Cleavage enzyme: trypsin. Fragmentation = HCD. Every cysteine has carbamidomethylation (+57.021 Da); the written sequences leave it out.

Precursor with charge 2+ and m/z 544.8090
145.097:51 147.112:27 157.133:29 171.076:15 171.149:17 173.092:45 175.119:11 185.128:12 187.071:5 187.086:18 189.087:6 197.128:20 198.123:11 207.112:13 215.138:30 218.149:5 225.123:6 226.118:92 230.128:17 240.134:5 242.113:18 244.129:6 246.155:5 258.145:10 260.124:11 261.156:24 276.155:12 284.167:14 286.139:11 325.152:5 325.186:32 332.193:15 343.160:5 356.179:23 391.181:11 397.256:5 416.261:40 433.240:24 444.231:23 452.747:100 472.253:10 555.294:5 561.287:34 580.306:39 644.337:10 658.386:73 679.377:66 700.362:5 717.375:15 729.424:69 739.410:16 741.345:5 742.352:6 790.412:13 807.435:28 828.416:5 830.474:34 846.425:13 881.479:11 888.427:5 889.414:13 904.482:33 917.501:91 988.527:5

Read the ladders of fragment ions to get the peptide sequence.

The neutral mass is 1087.603 Da for the 2+ precursor at m/z 544.8090.

y ladder (C-terminus first), start = water + proton (19.018):
y1 147.112: +128.094 = K
y2 261.156: +114.044 = N
y3 332.193: +71.037 = A
y4 433.240: +101.047 = T
y5 580.306: +147.066 = F
y6 679.377: +99.071 = V
y7 807.435: +128.058 = Q
y8 904.482: +97.047 = P
Last y -> MH+ (whole peptide): 184.13 = a mass that would fit A + L/I

From these steps alone: <184.13>PQVFTANK.

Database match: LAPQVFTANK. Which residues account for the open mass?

184.13 Da is LA, whose residues add up to 184.121.
The whole peptide comes to 1087.603 Da, against 1087.603 measured.

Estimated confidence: secure
Peak labels: 452.747 = y8++, 679.377 = y6+, 580.306 = y5+, 904.482 = y8+, 325.186 = int PQV, 157.133 = a2+, 807.435 = y7+, 147.112 = y1+, 261.156 = y2+, 433.240 = y4+, 444.231 = y8-NH3++, 739.410 = b7-H2O+, 332.193 = y3+, 790.412 = y7-NH3+, 185.128 = b2+, 644.337 = int PQVFTA, 472.253 = int PQVF, 244.129 = y2-NH3+
Likely also present: TASTALEGIAR, 2+, precursor 545.30. Ions: 173.092 = b2+, 175.119 = y1+, 246.155 = y2+, 260.124 = b3+, 416.261 = y4+, 658.386 = y6+, 729.424 = y7+, 830.474 = y8+, 917.501 = y9+